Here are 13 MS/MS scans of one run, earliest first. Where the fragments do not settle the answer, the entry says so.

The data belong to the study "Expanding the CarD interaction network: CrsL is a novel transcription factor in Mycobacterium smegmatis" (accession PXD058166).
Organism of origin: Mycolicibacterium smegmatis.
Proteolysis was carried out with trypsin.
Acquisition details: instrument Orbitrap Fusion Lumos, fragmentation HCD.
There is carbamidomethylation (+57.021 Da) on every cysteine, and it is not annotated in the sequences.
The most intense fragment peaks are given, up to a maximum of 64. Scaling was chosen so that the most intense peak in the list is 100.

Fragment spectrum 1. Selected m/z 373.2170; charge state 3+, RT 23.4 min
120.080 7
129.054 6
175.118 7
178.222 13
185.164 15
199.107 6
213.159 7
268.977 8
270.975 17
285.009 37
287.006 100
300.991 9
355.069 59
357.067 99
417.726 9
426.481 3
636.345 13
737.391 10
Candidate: LVAPTFDARK
Estimated confidence: 0.90
Identified fragments: 185.164 [a2], 636.345 [y5], 737.391 [y6], 417.726 [y7++], 120.080 [imm(F)], 213.159 [b2]

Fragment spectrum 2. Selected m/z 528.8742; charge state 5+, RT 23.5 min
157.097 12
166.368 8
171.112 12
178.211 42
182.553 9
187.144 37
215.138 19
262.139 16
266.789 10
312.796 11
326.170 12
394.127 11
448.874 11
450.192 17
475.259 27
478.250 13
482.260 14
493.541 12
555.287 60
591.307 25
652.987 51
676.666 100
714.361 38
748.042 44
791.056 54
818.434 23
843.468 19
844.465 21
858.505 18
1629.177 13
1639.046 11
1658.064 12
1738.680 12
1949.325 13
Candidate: LGVETIAVDRYENAPGHQVAHHAR
Estimated confidence: 0.90
Identified fragments: 676.666 [y18+++], 555.287 [y10++], 791.056 [y21+++], 652.987 [y17+++], 748.042 [y20+++], 714.361 [y19+++], 187.144 [int. TI-CO], 591.307 [y5], 818.434 [y7], 215.138 [int. TI], 482.260 [b5-H2O], 478.250 [y8++], 171.112 [b2], 157.097 [int. GV]

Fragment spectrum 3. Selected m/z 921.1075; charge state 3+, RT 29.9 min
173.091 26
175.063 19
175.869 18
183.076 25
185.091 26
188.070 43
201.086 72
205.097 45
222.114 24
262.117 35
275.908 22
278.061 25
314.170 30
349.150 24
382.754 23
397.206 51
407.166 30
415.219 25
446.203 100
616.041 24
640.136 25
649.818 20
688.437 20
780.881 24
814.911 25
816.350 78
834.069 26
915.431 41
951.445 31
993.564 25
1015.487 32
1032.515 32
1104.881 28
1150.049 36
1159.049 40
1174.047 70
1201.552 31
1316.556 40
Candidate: EALTPGHDKTPAQVDADAKPASDPSGW
Estimated confidence: 0.90
Identified fragments: 446.203 [y4], 816.350 [y8], 201.086 [b2], 1174.047 [y23++], 397.206 [b4-H2O], 205.097 [y1], 915.431 [prec-NH3+++], 1316.556 [y13], 1150.049 [b23-NH3++], 262.117 [y2], 1015.487 [y10], 1032.515 [b10-H2O], 1201.552 [y12], 407.166 [int. PGHD], 314.170 [b3], 185.091 [int. PS], 173.091 [a2], 415.219 [b4], 183.076 [b2-H2O], 349.150 [y3], 780.881 [b15++]

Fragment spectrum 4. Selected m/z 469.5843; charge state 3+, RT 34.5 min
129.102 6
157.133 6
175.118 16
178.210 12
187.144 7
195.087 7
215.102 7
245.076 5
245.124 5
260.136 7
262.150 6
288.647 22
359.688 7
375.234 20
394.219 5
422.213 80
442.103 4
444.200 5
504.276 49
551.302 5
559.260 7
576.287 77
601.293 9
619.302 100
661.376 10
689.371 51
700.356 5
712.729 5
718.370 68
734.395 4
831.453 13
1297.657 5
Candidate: HGLNPGLVDELSR
Estimated confidence: 0.99
Identified fragments: 619.302 [y5], 422.213 [b4], 576.287 [b6], 718.370 [y6], 689.371 [b7], 504.276 [y4], 288.647 [b6++], 375.234 [y3], 175.118 [y1], 831.453 [y7], 661.376 [a7], 601.293 [y5-H2O], 215.102 [int. VD], 559.260 [b6-NH3], 195.087 [b2], 359.688 [y6++], 260.136 [b5++], 262.150 [y2], 700.356 [y6-H2O], 394.219 [a4], 245.124 [y2-NH3], 245.076 [int. DE]

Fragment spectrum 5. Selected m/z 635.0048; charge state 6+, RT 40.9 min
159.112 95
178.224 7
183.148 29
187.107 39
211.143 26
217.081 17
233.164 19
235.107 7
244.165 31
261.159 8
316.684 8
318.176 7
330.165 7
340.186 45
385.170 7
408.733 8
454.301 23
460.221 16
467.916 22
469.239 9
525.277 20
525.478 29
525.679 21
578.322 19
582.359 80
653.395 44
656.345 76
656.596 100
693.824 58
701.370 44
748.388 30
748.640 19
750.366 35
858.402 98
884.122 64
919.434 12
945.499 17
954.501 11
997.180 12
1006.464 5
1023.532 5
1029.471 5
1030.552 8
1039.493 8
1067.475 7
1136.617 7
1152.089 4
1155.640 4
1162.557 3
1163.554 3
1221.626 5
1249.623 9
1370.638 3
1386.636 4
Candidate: RLPHGAYVELHQPLGPVDEHGHPIPLEYAGAPLPK
Estimated confidence: 0.90
Identified fragments: 582.359 [y6], 884.122 [b24+++], 340.186 [int. PLE], 701.370 [b12++], 653.395 [y7], 244.165 [y2], 454.301 [y4], 467.916 [b12+++], 578.322 [y11++], 945.499 [y9], 997.180 [b27+++], 408.733 [y8++], 316.684 [b6++], 1136.617 [b10], 1023.532 [b9], 1152.089 [b21++], 1155.640 [y11]

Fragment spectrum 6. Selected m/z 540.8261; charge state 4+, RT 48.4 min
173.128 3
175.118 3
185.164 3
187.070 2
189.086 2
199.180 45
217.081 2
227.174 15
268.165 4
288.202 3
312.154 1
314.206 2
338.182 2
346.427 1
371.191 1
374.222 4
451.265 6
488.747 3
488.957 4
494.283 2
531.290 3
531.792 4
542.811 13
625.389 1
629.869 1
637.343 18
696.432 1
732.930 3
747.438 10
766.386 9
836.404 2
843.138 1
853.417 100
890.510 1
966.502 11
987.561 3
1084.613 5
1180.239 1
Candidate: VILLDAAPAVLPPMGEKLGKK
Estimated confidence: 0.90
Identified fragments: 542.811 [y10++], 1084.613 [y10], 488.957 [y14+++], 732.930 [y14++], 185.164 [a2], 987.561 [y9], 494.283 [y9++], 625.389 [b6], 696.432 [b7], 890.510 [y8]
Another precursor seems to contribute: LLSEWYLR, 2+, precursor 540.30. Ions: 175.118 [y1], 227.174 [b2], 288.202 [y2], 314.206 [b3], 451.265 [y3], 637.343 [y4], 766.386 [y5], 853.417 [y6], 966.502 [y7]

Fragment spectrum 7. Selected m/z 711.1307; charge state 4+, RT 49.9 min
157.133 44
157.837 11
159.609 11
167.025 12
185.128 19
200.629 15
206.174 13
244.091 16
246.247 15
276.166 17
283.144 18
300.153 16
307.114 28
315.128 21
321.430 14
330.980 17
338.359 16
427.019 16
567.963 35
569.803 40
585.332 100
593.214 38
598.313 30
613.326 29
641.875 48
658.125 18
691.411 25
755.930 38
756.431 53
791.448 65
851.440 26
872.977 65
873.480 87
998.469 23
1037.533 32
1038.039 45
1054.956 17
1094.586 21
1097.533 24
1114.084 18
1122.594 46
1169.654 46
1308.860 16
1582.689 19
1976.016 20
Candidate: AIADQVGIDDVYAEVLPQDKADVIKR
Estimated confidence: 0.90
Identified fragments: 585.332 [y10++], 873.480 [y15++ isotope], 791.448 [y14++], 872.977 [y15++], 756.431 [y13++ isotope], 641.875 [y11++], 1122.594 [y20++], 1169.654 [y10], 1038.039 [y18++ isotope], 157.133 [a2], 755.930 [y13++], 1037.533 [y18++], 598.313 [b6], 691.411 [y12++], 1097.533 [b11], 998.469 [b10], 315.128 [int. ADQ], 185.128 [b2], 1114.084 [y20-NH3++], 244.091 [int. DQ], 300.153 [int. IAD]

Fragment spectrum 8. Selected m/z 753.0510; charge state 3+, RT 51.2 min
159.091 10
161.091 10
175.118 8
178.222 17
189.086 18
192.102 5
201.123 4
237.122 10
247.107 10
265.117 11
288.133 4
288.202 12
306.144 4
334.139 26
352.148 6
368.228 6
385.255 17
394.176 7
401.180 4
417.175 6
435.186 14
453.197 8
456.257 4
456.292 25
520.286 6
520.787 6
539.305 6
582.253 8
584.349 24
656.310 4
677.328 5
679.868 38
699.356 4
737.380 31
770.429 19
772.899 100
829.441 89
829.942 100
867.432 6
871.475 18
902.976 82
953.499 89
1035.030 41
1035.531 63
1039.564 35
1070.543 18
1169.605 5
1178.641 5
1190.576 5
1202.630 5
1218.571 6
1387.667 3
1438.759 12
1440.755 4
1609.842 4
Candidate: STYTFLADRYPATWQAPLR
Estimated confidence: 0.99
Identified fragments: 829.942 [y14++ isotope], 772.899 [y13++], 953.499 [y16++], 829.441 [y14++], 902.976 [y15++], 1035.531 [y17++ isotope], 1035.030 [y17++], 679.868 [y11++], 1039.564 [y9], 737.380 [y12++], 334.139 [b3-H2O], 456.292 [y4], 584.349 [y5], 770.429 [y6], 871.475 [y7], 189.086 [b2], 385.255 [y3], 435.186 [b4-H2O], 288.202 [y2], 265.117 [int. TY], 159.091 [imm(W)], 237.122 [int. TY-CO], 247.107 [int. TY-H2O], 161.091 [a2], 175.118 [y1], 453.197 [b4], 582.253 [b5-H2O], 1218.571 [b10], 368.228 [y3-NH3], 520.787 [y9++ isotope], 520.286 [y9++], 352.148 [b3], 1202.630 [y10], 1190.576 [a10], 288.133 [int. TW], 456.257 [int. LADR]

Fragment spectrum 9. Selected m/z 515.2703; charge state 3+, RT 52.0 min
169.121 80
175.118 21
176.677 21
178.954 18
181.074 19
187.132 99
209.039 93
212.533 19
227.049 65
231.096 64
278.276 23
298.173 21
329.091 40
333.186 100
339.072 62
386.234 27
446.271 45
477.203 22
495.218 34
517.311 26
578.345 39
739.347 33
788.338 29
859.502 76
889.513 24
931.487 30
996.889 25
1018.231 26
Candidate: ELIQEVADEAIGTR
Estimated confidence: 0.90
Identified fragments: 333.186 [y3], 446.271 [y4], 931.487 [y9], 517.311 [y5], 175.118 [y1]

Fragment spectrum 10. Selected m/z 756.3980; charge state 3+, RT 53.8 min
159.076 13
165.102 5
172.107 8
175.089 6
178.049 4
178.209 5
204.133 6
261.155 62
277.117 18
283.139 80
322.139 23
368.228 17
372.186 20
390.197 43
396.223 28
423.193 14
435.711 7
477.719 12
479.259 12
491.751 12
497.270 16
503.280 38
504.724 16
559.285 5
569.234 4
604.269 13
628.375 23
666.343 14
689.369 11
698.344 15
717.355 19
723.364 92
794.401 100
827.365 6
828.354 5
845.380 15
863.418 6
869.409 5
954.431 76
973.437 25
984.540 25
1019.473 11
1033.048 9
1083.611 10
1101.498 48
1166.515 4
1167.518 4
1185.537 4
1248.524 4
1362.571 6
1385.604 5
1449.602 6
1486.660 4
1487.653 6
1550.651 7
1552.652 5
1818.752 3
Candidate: AMPEGFLSTHLVGGLEPGTVVR
Estimated confidence: 0.60
Identified fragments: 984.540 [y10], 628.375 [y6], 1083.611 [y11], 1033.048 [y20++], 175.089 [a2]
Another precursor seems to contribute: SAYPGQITSNM[Oxidation]FCAGYLEGGK, 3+, precursor 756.34. Ions: 159.076 [b2], 204.133 [y2], 261.155 [y3], 322.139 [b3], 390.197 [y4], 503.280 [y5], 604.269 [b6], 666.343 [y6], 717.355 [b7], 723.364 [y7], 794.401 [y8], 954.431 [y9], 1019.473 [b10], 1101.498 [y10], 1166.515 [b11], 1550.651 [y14]

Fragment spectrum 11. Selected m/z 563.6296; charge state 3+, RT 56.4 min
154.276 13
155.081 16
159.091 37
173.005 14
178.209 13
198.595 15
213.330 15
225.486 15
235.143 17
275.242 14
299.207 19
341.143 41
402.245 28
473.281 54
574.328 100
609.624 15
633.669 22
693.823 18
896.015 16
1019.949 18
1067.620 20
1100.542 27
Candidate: YVVGGLPGADWTANLR
Estimated confidence: 0.90
Identified fragments: 574.328 [y5], 473.281 [y4], 341.143 [int. PGAD], 159.091 [imm(W)], 402.245 [y3], 1100.542 [y10], 235.143 [a2], 155.081 [int. PG]

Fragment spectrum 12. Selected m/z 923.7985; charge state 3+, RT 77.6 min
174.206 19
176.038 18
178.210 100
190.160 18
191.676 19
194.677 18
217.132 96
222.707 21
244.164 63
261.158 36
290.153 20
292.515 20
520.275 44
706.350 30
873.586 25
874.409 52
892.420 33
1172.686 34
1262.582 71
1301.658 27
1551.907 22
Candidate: IFLGVGTGEALNEIATGYAGEWPEFK
Estimated confidence: 0.60
Identified fragments: 874.409 [y7-H2O], 520.275 [y4], 261.158 [b2], 892.420 [y7], 706.350 [y5], 1301.658 [b13]

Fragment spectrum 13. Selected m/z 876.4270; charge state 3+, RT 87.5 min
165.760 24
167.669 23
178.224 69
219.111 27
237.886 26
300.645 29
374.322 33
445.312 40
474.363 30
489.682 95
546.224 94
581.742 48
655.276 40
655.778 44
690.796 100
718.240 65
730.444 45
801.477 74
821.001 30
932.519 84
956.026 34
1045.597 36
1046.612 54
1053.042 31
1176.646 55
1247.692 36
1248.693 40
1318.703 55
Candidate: CPDSSGNPYLAFAAMLMAGIDGIKK
Estimated confidence: 0.85
Identified fragments: 932.519 [y9], 801.477 [y8], 718.240 [b7], 1176.646 [y11], 1318.703 [y13], 730.444 [y7], 445.312 [y4], 1248.693 [y12 isotope], 1247.692 [y12], 1045.597 [y10]